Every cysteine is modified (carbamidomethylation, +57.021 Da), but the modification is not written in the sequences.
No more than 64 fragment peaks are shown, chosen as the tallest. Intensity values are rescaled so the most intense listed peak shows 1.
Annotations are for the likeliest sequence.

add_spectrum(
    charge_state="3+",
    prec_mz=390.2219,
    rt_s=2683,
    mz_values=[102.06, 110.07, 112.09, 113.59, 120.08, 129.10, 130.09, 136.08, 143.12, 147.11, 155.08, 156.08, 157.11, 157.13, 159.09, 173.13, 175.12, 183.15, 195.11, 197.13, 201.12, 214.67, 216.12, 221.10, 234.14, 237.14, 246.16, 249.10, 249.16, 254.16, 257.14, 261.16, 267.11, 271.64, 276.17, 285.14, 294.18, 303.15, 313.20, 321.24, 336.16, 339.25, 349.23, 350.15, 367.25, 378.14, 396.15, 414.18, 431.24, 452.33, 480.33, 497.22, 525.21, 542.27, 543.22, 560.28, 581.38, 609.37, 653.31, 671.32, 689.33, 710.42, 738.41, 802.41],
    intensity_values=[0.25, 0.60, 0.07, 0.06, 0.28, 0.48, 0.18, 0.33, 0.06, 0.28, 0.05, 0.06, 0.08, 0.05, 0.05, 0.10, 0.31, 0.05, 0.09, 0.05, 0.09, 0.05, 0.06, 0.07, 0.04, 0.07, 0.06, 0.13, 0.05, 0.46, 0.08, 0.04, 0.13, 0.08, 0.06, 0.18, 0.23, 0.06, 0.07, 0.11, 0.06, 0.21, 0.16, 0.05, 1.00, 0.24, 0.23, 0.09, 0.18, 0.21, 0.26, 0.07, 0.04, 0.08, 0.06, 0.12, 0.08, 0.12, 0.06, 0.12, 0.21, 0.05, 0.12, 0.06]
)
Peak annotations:
147.11	y1
294.18	y2
431.24	y3
216.12	y3^2
560.28	y4
689.33	y5
802.41	y6
254.16	b2
367.25	b3
480.33	b4
609.37	b5
738.41	b6
129.10	y1-H2O
130.09	y1-NH3
276.17	y2-H2O
542.27	y4-H2O
271.64	y4-H2O^2
671.32	y5-H2O
336.16	y5-H2O^2
237.14	b2-NH3
349.23	b3-H2O
175.12	b3-H2O^2
339.25	a3
452.33	a4
581.38	a5
710.42	a6
249.10	int(EH-H2O)
257.14	int(HF-CO)
267.11	int(EH)
285.14	int(HF)
378.14	int(EEH-H2O)
396.15	int(EEH)
414.18	int(EHF)
543.22	int(EEHF)
102.06	imm(E)
110.07	imm(H)
112.09	imm(R-NH3)
120.08	imm(F)
Ranked matches:
- RPLLEEHFK	0.99
Chemical formula: C54H85N15O14
Theoretical neutral mass: 1167.6400 Da
Precursor mass error: +3.3 ppm
Intensity explained: 80%
Bonds covered: 7 of 8
Order taken from the database: R1-P2

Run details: The sample originates from Dreissena rostriformis bugensis. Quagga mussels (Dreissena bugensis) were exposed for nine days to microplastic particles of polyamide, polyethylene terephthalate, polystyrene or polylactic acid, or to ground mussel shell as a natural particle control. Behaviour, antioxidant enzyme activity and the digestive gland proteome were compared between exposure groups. Experimental condition: material: digestive gland. Protease: trypsin. Which instrument? Q Exactive HF-X.